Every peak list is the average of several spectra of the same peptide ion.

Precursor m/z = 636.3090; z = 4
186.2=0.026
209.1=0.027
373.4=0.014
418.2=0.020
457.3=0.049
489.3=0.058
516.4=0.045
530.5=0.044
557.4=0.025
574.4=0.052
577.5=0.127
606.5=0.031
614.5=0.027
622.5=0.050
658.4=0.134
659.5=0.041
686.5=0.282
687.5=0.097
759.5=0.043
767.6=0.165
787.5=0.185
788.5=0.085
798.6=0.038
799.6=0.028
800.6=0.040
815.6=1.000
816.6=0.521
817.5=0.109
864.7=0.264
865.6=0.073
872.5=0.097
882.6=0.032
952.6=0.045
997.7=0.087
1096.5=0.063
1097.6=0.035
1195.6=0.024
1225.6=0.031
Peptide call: DRIMGLEPPSGGHVSHGYYTPSGK, 90%
Theoretical neutral mass: 2541.2071 Da | Explained intensity: 58% | Backbone bonds with an ion: 6 of 23
Peak identities: 186.2 is y2-H2O; 489.3 is y5; 516.4 is b4; 577.5 is b11^2; 686.5 is b6; 687.5 is b6 13C; 767.6 is y15^2 or b15^2; 787.5 is a7; 815.6 is b7 or y7; 864.7 is b17^2 or y17^2; 872.5 is y8; 1195.6 is y11

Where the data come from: Sample from Zea mays. Fragmentation was carried out by HCD. Expect fragment mass errors of up to 0.5 m/z.